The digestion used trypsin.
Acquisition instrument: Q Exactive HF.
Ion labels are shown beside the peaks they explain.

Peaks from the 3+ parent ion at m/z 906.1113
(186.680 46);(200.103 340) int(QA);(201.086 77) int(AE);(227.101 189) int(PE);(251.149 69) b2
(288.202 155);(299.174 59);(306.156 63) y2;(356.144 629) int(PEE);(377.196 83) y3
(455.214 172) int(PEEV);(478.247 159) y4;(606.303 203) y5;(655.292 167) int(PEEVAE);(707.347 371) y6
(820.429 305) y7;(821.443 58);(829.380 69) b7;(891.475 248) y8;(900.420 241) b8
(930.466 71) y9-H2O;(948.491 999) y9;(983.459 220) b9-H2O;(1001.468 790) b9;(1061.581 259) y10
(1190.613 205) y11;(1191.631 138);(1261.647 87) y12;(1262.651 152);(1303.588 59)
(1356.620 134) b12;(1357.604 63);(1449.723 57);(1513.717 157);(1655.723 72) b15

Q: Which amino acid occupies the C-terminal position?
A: R (arginine).

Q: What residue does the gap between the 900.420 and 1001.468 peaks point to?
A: For a gap of 101.048, the match is threonine (T), with residue mass 101.048.

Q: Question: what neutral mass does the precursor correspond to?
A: Using (m/z − 1.00728) × 3, the mass is 2715.312 Da.

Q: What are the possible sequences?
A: HIATYDQATPEEVAEIGALTQTAMR
ID confidence: very high, 99%